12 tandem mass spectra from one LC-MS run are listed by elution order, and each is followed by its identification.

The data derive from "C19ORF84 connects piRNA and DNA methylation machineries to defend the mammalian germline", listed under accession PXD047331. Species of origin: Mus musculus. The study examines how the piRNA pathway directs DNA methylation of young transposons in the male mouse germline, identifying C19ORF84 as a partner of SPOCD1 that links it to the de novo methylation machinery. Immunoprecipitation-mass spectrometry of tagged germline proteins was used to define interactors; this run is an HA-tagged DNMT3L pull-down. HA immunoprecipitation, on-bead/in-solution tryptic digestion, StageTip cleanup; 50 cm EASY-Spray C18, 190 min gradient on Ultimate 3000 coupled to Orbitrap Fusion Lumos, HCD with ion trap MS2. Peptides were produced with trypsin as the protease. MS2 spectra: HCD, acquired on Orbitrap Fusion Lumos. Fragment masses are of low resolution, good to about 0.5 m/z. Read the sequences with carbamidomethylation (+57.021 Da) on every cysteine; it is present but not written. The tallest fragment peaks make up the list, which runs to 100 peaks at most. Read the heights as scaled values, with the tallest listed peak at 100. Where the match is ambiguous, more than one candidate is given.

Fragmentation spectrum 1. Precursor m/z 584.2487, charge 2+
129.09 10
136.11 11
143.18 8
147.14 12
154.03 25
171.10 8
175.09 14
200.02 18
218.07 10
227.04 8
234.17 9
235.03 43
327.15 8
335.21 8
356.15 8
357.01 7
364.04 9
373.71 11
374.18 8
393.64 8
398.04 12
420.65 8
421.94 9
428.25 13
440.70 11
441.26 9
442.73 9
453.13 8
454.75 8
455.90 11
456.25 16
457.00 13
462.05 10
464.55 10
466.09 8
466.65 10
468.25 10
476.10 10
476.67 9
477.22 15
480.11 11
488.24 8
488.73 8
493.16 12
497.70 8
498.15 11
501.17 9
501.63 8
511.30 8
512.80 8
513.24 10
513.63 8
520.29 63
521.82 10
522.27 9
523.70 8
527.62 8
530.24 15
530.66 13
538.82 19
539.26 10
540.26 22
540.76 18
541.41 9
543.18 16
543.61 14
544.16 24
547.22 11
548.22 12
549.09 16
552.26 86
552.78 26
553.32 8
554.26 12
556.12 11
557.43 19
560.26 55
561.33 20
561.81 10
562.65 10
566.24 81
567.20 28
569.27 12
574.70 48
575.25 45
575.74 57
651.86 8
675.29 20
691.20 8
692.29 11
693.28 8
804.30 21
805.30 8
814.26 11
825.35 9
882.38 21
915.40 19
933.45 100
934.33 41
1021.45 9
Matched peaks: [(933.45, "y(8)"), (560.26, "y(5)"), (575.25, "precursor-H2O++"), (235.03, "b(2)"), (804.30, "y(7)"), (561.33, "y(5) iso1"), (675.29, "y(6)"), (915.40, "y(8)-H2O"), (147.14, "y(1)"), (493.16, "b(4)"), (129.09, "y(1)-H2O"), (364.04, "b(3)"), (234.17, "y(2)"), (805.30, "y(7) iso1"), (335.21, "y(3)"), (393.64, "y(7)-H2O++")]
Likeliest peptide: SM(ox)EEDPQTSK
Confidence: good, 90%
Other contenders: n/a
Backbone bonds with an ion: 7 of 9
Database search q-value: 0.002
Protein match: DNA-dependent protein kinase catalytic subunit (Prkdc, P97313)
Protein's organism: Mus musculus
Order not fixed by the main ion series: S1-M2, P6-Q7

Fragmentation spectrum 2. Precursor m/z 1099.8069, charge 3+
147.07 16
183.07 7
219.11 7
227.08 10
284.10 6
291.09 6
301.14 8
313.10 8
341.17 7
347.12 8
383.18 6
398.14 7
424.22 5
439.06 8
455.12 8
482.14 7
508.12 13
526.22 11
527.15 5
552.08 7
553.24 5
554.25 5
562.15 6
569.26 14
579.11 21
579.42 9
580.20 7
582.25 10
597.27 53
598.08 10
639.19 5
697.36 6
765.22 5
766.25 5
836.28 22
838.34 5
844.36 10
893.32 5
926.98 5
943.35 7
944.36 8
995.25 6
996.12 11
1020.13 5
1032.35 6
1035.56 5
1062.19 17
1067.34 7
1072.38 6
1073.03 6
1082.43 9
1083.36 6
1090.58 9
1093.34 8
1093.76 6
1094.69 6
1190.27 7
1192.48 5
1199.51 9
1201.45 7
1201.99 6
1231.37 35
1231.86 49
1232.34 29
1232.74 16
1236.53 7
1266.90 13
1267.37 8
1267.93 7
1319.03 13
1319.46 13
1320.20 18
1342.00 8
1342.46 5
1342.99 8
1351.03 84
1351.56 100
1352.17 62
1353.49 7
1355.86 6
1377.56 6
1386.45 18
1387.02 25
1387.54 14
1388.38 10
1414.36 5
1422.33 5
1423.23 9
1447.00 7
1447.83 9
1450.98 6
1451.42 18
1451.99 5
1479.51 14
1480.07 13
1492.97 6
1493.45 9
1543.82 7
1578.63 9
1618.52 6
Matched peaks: [(1351.56, "y(27)++"), (597.27, "b(8)"), (1231.86, "y(24)++"), (1387.02, "y(28)++"), (836.28, "b(11)"), (579.11, "b(8)-H2O"), (1062.19, "y(33)+++"), (147.07, "y(1)"), (569.26, "a(8)"), (1479.51, "y(31)++"), (1266.90, "y(25)++"), (508.12, "b(7)-H2O"), (526.22, "b(7)"), (598.08, "b(8) iso1"), (844.36, "y(8)"), (582.25, "y(6)"), (1578.63, "y(14)"), (1093.34, "b(13)"), (301.14, "y(3)"), (313.10, "a(4)"), (455.12, "b(6)"), (341.17, "b(4)"), (398.14, "b(5)"), (1201.45, "y(11)"), (1067.34, "y(21)++"), (1543.82, "y(32)++"), (943.35, "y(9)"), (284.10, "y(3)-NH3"), (697.36, "y(7)"), (1072.38, "y(10)"), (765.22, "b(10)"), (527.15, "b(7) iso1"), (1422.33, "y(29)++")]
Likeliest peptide: GGPEGGAAPAAPCAAGSGPADTEM(ox)EEVFDHGSPGK
Confidence: firm, 99%
Other contenders: n/a
Backbone bonds with an ion: 20 of 34
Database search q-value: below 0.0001
Protein match: SWI/SNF-related matrix-associated actin-dependent regulator of chromatin subfamily A member 5 (Smarca5, Q91ZW3)
Protein's organism: Mus musculus
Order not fixed by the main ion series: P9-A10, P12-C13, A15-D21, T22-M24, H30-S32, P33-G34

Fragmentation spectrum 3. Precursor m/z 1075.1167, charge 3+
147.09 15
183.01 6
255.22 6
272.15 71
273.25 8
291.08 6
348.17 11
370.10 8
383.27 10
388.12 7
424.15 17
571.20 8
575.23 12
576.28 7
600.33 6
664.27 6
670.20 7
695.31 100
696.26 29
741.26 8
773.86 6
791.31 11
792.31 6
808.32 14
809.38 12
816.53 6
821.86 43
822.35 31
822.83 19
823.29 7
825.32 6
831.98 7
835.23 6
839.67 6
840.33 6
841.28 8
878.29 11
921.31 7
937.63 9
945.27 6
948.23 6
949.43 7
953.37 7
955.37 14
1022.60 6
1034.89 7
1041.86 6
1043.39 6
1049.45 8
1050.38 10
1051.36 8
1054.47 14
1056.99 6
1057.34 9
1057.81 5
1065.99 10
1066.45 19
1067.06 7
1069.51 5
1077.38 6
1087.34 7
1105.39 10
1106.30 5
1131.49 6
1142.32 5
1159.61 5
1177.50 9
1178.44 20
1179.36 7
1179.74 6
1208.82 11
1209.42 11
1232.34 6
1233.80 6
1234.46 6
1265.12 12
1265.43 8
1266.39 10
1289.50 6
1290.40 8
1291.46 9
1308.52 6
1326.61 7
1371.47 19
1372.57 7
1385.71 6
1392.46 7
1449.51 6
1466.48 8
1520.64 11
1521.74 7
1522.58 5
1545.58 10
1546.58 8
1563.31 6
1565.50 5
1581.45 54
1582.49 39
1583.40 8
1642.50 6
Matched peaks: [(695.31, "y(6)"), (272.15, "y(2)"), (1581.45, "b(14)"), (821.86, "y(14)++"), (1582.49, "b(14) iso1"), (696.26, "y(6) iso1"), (955.37, "y(8)"), (1054.47, "y(9)"), (808.32, "y(7)"), (1265.12, "b(22)++"), (1208.82, "b(21)++"), (791.31, "b(14)++ or y(7)-NH3"), (348.17, "y(6)++"), (1545.58, "y(13)"), (1105.39, "b(10)"), (571.20, "y(10)++"), (370.10, "y(3)-NH3"), (1265.43, "b(11)"), (1546.58, "y(13) iso1"), (1466.48, "b(13)"), (1087.34, "b(10)-H2O"), (1449.51, "b(13)-NH3"), (839.67, "b(15)++"), (1041.86, "b(18)++"), (1106.30, "b(10) iso1")]
Likeliest peptide: FSDGQHCSSVCSNDPPCFSVM(ox)IPPNDPR
Confidence: good, 90%
Other contenders: n/a
Backbone bonds with an ion: 11 of 27
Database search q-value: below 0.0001
Protein match: Peroxidasin homolog (Pxdn, Q3UQ28)
Protein's organism: Mus musculus
Order not fixed by the main ion series: F1-V10, S12-N13, P16-F18, P23-D26, P27-R28

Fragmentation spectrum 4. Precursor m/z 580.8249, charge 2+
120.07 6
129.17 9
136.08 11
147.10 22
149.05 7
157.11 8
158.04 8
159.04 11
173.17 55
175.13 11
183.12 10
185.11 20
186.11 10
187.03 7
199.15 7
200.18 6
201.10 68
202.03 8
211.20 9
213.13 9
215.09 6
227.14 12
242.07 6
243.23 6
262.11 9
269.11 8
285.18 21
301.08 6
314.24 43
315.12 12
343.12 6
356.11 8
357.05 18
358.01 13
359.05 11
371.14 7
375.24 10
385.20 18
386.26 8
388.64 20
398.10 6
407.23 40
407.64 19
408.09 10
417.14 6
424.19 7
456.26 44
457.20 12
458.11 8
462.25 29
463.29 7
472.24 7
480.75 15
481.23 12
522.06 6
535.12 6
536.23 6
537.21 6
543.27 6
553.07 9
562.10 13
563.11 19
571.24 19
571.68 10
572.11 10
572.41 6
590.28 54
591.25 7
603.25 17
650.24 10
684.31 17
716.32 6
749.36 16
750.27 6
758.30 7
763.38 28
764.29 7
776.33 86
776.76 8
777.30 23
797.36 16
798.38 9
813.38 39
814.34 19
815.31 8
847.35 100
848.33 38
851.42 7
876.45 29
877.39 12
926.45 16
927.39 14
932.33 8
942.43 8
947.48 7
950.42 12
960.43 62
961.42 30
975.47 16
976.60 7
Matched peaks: [(847.35, "y(7)"), (776.33, "y(6)"), (201.10, "b(2)"), (960.43, "y(8)"), (173.17, "a(2)"), (590.28, "y(5)"), (314.24, "b(3)"), (848.33, "y(7) iso1"), (961.42, "y(8) iso1"), (462.25, "y(4)"), (388.64, "y(6)++"), (571.24, "b(5)"), (385.20, "b(4)"), (480.75, "y(8)++"), (175.13, "y(1)"), (159.04, "imm. W"), (183.12, "b(2)-H2O"), (571.68, "precursor-H2O++"), (375.24, "y(3)"), (262.11, "y(2)"), (158.04, "y(1)-NH3"), (942.43, "y(8)-H2O"), (157.11, "y(1)-H2O"), (591.25, "y(5) iso1"), (424.19, "y(7)++"), (463.29, "y(4) iso1"), (543.27, "a(5)")]
Likeliest peptide: SLLAWQSLSR
Confidence: firm, 99%
Other contenders: n/a
Backbone bonds with an ion: 8 of 9
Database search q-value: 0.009
Protein match: Plectin (Plec, Q9QXS1)
Protein's organism: Mus musculus
Order not fixed by the main ion series: S1-L2

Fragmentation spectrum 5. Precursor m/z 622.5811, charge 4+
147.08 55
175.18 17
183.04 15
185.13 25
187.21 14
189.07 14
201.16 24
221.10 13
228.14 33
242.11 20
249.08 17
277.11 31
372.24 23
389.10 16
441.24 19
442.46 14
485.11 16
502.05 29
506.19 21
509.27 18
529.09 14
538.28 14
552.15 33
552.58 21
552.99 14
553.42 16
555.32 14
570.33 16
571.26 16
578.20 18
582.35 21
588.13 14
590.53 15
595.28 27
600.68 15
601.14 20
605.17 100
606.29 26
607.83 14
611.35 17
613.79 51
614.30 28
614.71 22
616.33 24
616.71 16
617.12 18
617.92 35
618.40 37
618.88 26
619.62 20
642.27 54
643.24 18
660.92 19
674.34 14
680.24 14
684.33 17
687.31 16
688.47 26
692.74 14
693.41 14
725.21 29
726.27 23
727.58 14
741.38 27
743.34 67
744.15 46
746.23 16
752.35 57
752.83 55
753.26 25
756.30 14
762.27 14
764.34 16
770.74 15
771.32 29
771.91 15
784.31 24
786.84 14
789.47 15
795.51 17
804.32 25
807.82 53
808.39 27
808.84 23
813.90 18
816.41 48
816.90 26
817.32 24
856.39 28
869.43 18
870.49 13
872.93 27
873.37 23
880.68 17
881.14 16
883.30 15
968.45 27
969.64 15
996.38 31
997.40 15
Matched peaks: [(743.34, "b(7)"), (752.35, "y(13)++"), (642.27, "b(6)"), (816.41, "y(14)++"), (618.40, "precursor-H2O++++"), (996.38, "y(8)"), (856.39, "b(8)"), (872.93, "y(15)++"), (784.31, "y(6)"), (372.24, "b(7)++"), (242.11, "a(2)"), (441.24, "y(3)"), (643.24, "b(6) iso1"), (175.18, "y(1)"), (997.40, "y(8) iso1"), (883.30, "y(7)"), (674.34, "y(11)++")]
Likeliest peptide: RLEGDATLQGVTHIIVDEVHER
Confidence: firm, 99%
Other contenders: n/a
Backbone bonds with an ion: 10 of 21
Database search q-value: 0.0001
Protein match: Putative ATP-dependent RNA helicase DHX57 (Dhx57, Q6P5D3)
Protein's organism: Mus musculus
Order not fixed by the main ion series: R1-A6, G10-V11, T12-I14, D17-V19, H20-E21

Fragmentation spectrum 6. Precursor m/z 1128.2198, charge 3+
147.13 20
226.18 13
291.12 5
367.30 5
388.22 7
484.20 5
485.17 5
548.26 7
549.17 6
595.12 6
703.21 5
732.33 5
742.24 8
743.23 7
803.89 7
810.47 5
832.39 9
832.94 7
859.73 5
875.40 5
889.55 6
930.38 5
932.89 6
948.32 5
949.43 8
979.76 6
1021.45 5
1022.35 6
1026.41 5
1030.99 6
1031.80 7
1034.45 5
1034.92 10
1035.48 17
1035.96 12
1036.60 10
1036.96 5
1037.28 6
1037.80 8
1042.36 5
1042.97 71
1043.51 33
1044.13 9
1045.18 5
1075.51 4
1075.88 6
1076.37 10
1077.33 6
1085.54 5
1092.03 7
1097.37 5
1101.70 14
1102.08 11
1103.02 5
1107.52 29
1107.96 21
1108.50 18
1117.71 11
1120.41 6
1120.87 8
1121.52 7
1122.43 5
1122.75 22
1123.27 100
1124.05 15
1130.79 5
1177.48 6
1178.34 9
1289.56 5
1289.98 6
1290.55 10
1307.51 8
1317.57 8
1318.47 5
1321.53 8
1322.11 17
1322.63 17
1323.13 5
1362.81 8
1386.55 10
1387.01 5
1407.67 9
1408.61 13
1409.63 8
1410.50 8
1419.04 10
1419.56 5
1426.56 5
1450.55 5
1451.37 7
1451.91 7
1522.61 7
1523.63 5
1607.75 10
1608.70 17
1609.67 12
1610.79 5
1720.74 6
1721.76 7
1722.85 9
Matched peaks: [(147.13, "y(1)"), (1076.37, "y(9)"), (1034.92, "y(18)++"), (1607.75, "y(14)"), (832.39, "b(14)++"), (1407.67, "y(12)"), (742.24, "b(6)"), (1321.53, "y(23)++"), (548.26, "y(4)"), (1721.76, "y(15) iso1"), (388.22, "y(3)"), (1077.33, "y(9) iso1"), (1720.74, "y(15)"), (1177.48, "y(10)"), (1289.56, "y(11)-NH3"), (484.20, "b(4)"), (948.32, "y(8)"), (1097.37, "b(9)-H2O"), (930.38, "y(8)-H2O"), (732.33, "y(6)")]
Likeliest peptide: EEPKEEPM(ox)ESIPLHLSLTETQSEALCLQK
Confidence: good, 90%
Other contenders: n/a
Backbone bonds with an ion: 13 of 28
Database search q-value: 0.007
Order not fixed by the main ion series: E1-K4, P7-I11, P12-H14, S16-L17, T18-E19, S22-E23, A24-L25, L27-Q28

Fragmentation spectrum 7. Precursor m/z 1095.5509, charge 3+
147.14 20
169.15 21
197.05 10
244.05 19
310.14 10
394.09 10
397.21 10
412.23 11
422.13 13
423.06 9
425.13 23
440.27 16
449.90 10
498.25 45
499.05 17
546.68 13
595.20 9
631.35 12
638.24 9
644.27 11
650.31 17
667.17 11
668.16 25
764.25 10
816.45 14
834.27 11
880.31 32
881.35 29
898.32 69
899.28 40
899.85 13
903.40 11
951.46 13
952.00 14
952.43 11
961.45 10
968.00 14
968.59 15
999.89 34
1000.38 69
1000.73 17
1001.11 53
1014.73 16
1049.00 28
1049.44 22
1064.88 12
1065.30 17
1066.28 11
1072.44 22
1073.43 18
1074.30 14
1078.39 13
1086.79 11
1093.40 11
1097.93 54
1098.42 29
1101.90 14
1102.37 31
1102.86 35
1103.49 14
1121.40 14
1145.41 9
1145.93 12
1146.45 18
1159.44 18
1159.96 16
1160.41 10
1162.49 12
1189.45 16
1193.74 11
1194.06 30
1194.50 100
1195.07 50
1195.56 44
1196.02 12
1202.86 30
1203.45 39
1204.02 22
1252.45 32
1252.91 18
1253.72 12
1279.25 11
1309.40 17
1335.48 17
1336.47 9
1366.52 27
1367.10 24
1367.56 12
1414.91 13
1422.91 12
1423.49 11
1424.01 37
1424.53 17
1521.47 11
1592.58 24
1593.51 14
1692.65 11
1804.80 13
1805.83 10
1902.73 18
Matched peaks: [(1194.50, "y(22)++"), (898.32, "b(9)"), (1000.38, "y(18)++"), (1097.93, "b(21)-H2O++"), (1195.07, "b(23)-H2O++"), (498.25, "b(5)"), (899.28, "b(9) iso1"), (880.31, "b(9)-H2O"), (1049.00, "y(19)++"), (1072.44, "y(10)"), (147.14, "y(1)"), (244.05, "y(2)"), (1073.43, "y(10) iso1"), (499.05, "b(5) iso1"), (1189.45, "b(12)"), (968.00, "b(19)-H2O++"), (951.46, "y(17)++"), (1804.80, "y(16)"), (1145.93, "y(21)++"), (903.40, "y(16)++"), (667.17, "y(18)+++ or y(12)++"), (1521.47, "b(29)++"), (764.25, "y(21)+++"), (1805.83, "y(16) iso1"), (595.20, "b(6)")]
Likeliest peptide: LETGPPM(ox)GVPPPPPPPPDYM(ox)LPPSLHAPEPK
Confidence: good, 90%
Other contenders: n/a
Backbone bonds with an ion: 11 of 30
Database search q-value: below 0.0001
Protein match: Steroidogenic factor 1 (Nr5a1, P33242)
Protein's organism: Mus musculus
Order not fixed by the main ion series: L1-P5, M7-V9, P16-L21, P22-E29

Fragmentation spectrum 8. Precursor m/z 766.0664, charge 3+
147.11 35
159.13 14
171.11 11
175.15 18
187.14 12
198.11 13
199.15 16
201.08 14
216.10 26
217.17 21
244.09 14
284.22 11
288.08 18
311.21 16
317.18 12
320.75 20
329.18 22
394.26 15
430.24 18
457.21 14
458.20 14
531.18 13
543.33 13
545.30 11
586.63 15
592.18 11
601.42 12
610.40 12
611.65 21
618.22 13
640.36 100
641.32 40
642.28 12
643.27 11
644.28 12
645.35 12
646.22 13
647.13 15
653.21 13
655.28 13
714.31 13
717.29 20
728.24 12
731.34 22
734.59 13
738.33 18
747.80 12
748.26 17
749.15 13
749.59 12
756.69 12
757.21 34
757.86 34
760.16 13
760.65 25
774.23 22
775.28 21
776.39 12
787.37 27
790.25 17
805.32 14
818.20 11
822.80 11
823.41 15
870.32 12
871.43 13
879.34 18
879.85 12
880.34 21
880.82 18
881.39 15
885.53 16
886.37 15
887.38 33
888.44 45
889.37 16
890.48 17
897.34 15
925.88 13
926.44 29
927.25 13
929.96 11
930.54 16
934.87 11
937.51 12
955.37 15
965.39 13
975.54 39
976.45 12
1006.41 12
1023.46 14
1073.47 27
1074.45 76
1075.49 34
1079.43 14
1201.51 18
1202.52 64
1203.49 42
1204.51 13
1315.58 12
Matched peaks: [(640.36, "y(6)"), (1074.45, "y(10)"), (888.44, "y(8)"), (641.32, "y(6) iso1"), (975.54, "y(9)"), (1075.49, "y(10) iso1"), (787.37, "y(7)"), (611.65, "b(11)++"), (320.75, "y(6)++"), (717.29, "b(7)"), (430.24, "y(4)"), (288.08, "b(3)"), (175.15, "y(1)"), (890.48, "y(16)++"), (889.37, "y(8) iso1"), (159.13, "y(3)++ or b(2)"), (760.16, "precursor-H2O+++"), (543.33, "y(5)"), (871.43, "y(8)-NH3"), (976.45, "y(9) iso1"), (317.18, "y(3)")]
Likeliest peptide: TGETQSLFKDDVSTFPLIAAR
Confidence: good, 90%
Other contenders: n/a
Backbone bonds with an ion: 12 of 20
Order not fixed by the main ion series: T1-E3, T4-Q5, S6-L7, F8-D11

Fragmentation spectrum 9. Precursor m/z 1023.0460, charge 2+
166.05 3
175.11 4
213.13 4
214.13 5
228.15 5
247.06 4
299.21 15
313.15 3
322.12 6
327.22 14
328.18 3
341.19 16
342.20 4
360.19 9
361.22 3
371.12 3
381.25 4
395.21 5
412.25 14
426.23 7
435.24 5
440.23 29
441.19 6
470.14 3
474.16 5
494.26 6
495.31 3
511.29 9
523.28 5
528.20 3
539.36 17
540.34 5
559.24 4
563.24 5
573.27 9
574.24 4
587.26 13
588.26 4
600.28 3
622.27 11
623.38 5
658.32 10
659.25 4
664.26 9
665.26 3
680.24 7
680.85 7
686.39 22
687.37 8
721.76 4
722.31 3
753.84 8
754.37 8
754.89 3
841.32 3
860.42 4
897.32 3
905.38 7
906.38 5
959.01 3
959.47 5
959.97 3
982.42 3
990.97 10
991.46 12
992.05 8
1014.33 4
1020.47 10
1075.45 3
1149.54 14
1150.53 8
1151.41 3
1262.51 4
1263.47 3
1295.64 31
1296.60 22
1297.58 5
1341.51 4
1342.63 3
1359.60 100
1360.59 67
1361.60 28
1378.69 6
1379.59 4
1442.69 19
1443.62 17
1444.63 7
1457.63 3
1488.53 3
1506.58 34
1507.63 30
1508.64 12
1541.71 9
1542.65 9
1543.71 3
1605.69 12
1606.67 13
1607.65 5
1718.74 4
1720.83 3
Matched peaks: [(1359.60, "y(11)"), (1360.59, "y(11) iso1"), (1506.58, "y(12)"), (1507.63, "y(12) iso1"), (440.23, "b(5)"), (686.39, "b(7)"), (539.36, "b(6)"), (299.21, "a(4)"), (1149.54, "y(9)"), (327.22, "b(4)"), (412.25, "a(5)"), (1606.67, "y(13) iso1"), (1605.69, "y(13)"), (658.32, "a(7)"), (1020.47, "y(8)"), (511.29, "a(6)"), (664.26, "y(5)"), (1150.53, "y(9) iso1"), (753.84, "y(12)++"), (687.37, "b(7) iso1"), (905.38, "y(7)"), (441.19, "b(5) iso1"), (322.12, "y(2)"), (563.24, "y(4)"), (214.13, "b(3)"), (540.34, "b(6) iso1"), (906.38, "y(7) iso1"), (435.24, "y(3)"), (175.11, "y(1)"), (1262.51, "y(10)"), (1263.47, "y(10) iso1"), (665.26, "y(5) iso1")]
Likeliest peptide: VGGILVM(ox)PIEDQLTQIM(ox)R
Confidence: firm, 99%
Other contenders: n/a
Backbone bonds with an ion: 14 of 17
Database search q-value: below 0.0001
Protein match: Protein-L-isoaspartate O-methyltransferase domain-containing protein 1 (Pcmtd1, P59913)
Protein's organism: Mus musculus
Order not fixed by the main ion series: V1-G3, Q12-L13

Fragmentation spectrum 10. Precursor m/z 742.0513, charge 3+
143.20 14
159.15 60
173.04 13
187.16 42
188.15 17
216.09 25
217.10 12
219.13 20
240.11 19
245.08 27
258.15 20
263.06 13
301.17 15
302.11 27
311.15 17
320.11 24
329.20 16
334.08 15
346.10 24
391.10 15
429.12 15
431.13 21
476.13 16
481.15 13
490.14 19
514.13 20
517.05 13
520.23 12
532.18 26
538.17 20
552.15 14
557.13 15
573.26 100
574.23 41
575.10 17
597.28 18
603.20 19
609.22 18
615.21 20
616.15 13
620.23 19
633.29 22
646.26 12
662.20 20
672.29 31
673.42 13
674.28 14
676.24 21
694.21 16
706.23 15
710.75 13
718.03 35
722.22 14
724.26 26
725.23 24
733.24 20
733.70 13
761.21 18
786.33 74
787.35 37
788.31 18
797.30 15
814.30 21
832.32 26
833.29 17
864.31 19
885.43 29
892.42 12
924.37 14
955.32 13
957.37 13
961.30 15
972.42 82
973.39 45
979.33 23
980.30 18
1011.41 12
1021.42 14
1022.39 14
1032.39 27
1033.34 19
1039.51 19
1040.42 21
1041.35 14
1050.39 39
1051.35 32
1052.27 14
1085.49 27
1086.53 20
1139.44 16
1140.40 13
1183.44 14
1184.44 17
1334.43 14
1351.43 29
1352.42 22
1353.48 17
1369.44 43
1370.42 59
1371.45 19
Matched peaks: [(573.26, "y(5)"), (972.42, "y(9)"), (786.33, "y(7)"), (973.39, "y(9) iso1"), (574.23, "y(5) iso1"), (787.35, "y(7) iso1"), (672.29, "y(6)"), (885.43, "y(8)"), (1085.49, "y(10)"), (245.08, "y(2)-NH3"), (532.18, "b(5)-NH3"), (216.09, "b(2)"), (1040.42, "b(10)"), (1086.53, "y(10) iso1"), (620.23, "b(6)"), (603.20, "b(6)-NH3"), (311.15, "b(3)-H2O"), (329.20, "b(3)"), (476.13, "y(4)"), (1139.44, "b(11)"), (301.17, "a(3)"), (1041.35, "b(10) iso1"), (1022.39, "b(10)-H2O"), (673.42, "y(6) iso1"), (1140.40, "b(11) iso1")]
Likeliest peptide: NTIGYASVSM(ox)VLSVNVPDVSR
Confidence: firm, 99%
Other contenders: n/a
Backbone bonds with an ion: 11 of 20
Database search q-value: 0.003
Protein match: Peroxidasin homolog (Pxdn, Q3UQ28)
Protein's organism: Mus musculus
Order not fixed by the main ion series: N1-T2, G4-A6, S7-M10, D18-R21

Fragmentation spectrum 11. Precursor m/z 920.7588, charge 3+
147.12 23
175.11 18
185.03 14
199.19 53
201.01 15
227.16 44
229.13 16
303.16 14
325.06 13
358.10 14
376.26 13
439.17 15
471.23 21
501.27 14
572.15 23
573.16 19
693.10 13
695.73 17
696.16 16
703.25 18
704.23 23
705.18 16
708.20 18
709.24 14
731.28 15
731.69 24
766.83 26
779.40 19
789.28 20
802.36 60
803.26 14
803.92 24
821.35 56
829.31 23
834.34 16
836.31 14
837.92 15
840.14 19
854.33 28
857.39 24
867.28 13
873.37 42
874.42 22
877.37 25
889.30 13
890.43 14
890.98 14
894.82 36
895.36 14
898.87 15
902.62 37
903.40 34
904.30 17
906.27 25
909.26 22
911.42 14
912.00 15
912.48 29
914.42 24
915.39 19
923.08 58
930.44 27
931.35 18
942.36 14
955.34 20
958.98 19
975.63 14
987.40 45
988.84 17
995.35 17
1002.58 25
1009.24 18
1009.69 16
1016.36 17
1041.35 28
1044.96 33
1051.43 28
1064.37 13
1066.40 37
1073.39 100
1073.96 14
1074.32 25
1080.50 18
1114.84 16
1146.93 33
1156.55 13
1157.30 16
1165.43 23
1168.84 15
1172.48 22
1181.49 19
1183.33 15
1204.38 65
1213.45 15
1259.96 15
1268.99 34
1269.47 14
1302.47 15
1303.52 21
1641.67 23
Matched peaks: [(1073.39, "b(24)++"), (802.36, "y(8) or b(17)++"), (821.35, "y(20)++"), (873.37, "y(9) or b(19)++"), (766.83, "b(16)++"), (731.69, "b(15)++"), (1165.43, "b(27)++"), (909.26, "b(20)++"), (1303.52, "y(28)++"), (175.11, "y(1)"), (703.25, "y(7)"), (837.92, "b(18)++"), (1302.47, "b(13)-NH3"), (303.16, "y(2)")]
Likeliest peptide: GPADM(ox)ASQCWGAAAAAAAAAAAVSGGAQQR
Confidence: good, 90%
Other contenders: n/a
Backbone bonds with an ion: 11 of 29
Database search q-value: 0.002
Protein match: AT-rich interactive domain-containing protein 1A (Arid1a, A2BH40)
Protein's organism: Mus musculus
Order not fixed by the main ion series: G1-P2, A3-W10, G11-A15, A21-V23, G25-A27

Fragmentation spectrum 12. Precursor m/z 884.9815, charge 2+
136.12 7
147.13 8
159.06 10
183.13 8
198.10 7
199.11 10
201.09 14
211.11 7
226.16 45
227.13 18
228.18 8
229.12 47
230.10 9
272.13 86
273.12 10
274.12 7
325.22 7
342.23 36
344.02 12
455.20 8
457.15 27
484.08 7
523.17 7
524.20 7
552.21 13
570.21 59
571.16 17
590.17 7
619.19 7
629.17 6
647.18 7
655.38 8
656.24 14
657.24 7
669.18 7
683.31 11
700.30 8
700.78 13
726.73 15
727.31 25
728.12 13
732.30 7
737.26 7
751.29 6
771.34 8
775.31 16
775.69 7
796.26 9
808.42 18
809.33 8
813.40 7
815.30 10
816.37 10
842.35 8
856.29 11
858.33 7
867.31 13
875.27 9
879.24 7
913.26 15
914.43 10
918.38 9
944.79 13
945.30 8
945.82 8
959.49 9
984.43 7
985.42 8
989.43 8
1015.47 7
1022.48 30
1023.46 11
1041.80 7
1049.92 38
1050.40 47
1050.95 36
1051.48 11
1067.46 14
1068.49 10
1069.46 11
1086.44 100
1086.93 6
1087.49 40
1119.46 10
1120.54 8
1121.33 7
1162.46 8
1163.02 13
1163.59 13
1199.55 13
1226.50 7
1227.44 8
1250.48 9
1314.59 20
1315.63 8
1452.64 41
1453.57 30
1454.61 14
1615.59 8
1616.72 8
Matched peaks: [(1086.44, "y(10)"), (272.13, "y(2)"), (570.21, "b(5)"), (342.23, "b(3)"), (1314.59, "y(12)"), (227.13, "b(2)"), (571.16, "b(5) iso1"), (656.24, "y(6)"), (1199.55, "y(11)"), (552.21, "b(5)-H2O"), (683.31, "b(6)"), (1069.46, "y(10)-NH3"), (199.11, "a(2)"), (455.20, "b(4)"), (655.38, "a(6)"), (1315.63, "y(12) iso1"), (842.35, "y(8)"), (989.43, "y(9)"), (737.26, "y(7)-H2O"), (657.24, "y(6) iso1")]
Likeliest peptide: ILDIDIPM(ox)SVGVIDPR
Confidence: firm, 99%
Other contenders: n/a
Backbone bonds with an ion: 9 of 15
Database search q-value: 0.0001
Protein match: Alpha-globin transcription factor CP2 (Tfcp2, Q9ERA0)
Protein's organism: Mus musculus
Order not fixed by the main ion series: S9-V10, G11-D14, P15-R16